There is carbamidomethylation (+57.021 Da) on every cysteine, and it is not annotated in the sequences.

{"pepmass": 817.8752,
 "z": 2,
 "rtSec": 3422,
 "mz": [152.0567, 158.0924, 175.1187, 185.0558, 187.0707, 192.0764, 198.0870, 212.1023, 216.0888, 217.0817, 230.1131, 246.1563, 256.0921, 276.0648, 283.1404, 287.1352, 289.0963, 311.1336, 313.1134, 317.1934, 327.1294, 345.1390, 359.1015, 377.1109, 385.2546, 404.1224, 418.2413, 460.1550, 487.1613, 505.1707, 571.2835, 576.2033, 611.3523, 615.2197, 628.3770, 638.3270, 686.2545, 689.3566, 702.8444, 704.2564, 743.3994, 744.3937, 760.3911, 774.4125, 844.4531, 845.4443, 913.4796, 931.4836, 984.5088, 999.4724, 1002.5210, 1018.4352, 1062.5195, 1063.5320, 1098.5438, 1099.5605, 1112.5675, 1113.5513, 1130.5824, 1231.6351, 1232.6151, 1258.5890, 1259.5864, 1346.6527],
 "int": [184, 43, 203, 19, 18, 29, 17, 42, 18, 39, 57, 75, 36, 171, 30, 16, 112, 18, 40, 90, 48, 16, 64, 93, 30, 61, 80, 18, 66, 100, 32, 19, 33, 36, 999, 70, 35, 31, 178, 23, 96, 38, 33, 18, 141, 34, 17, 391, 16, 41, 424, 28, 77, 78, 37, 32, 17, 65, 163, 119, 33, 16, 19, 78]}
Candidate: GACDTQASTDPLTAAR
Probability: 99%
Close rivals: n/a
Modifications: only the fixed ones | Chemical formula: C64H107N21O27S | Calculated mass: 1633.7366 Da | Precursor mass error: -0.5 ppm | Matched intensity: 76% | Backbone bonds with an ion: 12 of 15 | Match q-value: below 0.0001 | Protein: Asp/Glu/Hydantoin racemase family protein (SPO2450, Q5LQN8) | Protein's organism: Ruegeria pomeroyi | Order taken from the database: G1-C3, P11-L12
Interpreted peaks: 628.3770 [y6], 1002.5210 [y10], 931.4836 [y9], 175.1187 [y1], 276.0648 [int. CD], 1130.5824 [y11], 844.4531 [y8], 1231.6351 [y12], 289.0963 [b3], 505.1707 [b5], 743.3994 [y7], 377.1109 [int. CDT], 317.1934 [y3], 418.2413 [y4], 1346.6527 [y13], 246.1563 [y2], 487.1613 [b5-H2O], 1113.5513 [y11-NH3], 359.1015 [int. CDT-H2O], 404.1224 [b4], 230.1131 [int. TQ], 327.1294 [int. DTQ-H2O], 158.0924 [y1-NH3], 212.1023 [int. TQ-H2O], 217.0817 [int. DT], 615.2197 [b6-H2O], 686.2545 [b7-H2O], 611.3523 [y6-NH3], 1112.5675 [y11-H2O], 913.4796 [y9-H2O], 287.1352 [int. QAS], 984.5088 [y10-H2O], 345.1390 [int. DTQ]

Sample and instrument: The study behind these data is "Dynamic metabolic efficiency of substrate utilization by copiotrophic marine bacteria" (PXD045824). Species listed for the study: Alteromonas macleodii and Ruegeria pomeroyi DSS-3. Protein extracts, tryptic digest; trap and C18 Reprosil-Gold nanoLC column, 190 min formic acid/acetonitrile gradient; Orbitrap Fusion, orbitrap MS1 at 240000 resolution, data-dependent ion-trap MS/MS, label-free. Experimental condition: strain: DSS-3; material: cells; medium: glucose + acetate. Digest: trypsin. Mass spectrometer used: Orbitrap Fusion.